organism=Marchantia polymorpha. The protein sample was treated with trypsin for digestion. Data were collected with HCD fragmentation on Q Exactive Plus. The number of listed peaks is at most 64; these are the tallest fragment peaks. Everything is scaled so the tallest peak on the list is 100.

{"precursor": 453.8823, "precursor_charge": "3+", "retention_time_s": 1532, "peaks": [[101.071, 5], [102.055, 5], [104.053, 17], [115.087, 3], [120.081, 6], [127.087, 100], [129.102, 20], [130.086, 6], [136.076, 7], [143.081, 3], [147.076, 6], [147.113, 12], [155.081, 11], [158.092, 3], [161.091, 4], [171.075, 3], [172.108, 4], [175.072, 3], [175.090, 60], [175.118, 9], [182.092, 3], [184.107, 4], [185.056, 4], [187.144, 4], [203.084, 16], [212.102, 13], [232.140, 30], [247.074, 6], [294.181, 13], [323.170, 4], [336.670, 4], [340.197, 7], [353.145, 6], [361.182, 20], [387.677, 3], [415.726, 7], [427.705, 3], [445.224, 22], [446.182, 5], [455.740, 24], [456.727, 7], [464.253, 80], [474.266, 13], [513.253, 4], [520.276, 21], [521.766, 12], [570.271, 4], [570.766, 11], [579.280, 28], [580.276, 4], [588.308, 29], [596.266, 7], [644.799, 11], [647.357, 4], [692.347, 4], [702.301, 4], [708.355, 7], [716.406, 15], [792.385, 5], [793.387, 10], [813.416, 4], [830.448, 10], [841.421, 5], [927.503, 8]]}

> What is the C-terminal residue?
R, that is, arginine.

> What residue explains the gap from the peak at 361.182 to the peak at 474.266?
That is a gap of 113.084, so it matches leucine or isoleucine (L/I) (residue mass 113.084).

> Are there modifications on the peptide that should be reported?
No modifications to list.

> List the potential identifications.
AMDDPNKNIEGR
Probability: 99%

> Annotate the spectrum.
y8++ 464.25, a2+ 175.09, y2+ 232.14, y5+ 588.31, y10++ 579.28, y8-NH3++ 455.74, y3+ 361.18, immonium M 104.05, b2+ 203.08, y6+ 716.41, y4+ 474.27, internal PN 212.10, y9++ 521.77, y10-NH3++ 570.77, y11++ 644.80, y7+ 830.45, y1+ 175.12, y8+ 927.50, internal PNK 340.20, y7++ 415.73, internal MD 247.07, immonium E 102.06, y9-NH3++ 513.25, internal PN-CO 184.11, y10-H2O++ 570.27, y7-NH3+ 813.42, y1-NH3+ 158.09

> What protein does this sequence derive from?
RRM domain-containing protein (AXG93_673s1040, A0A176WIH5), residues 248 to 259.

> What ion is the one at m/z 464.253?
Identity of m/z 464.253: y8++ - the last 8 residues (PNKNIEGR), charge 2+.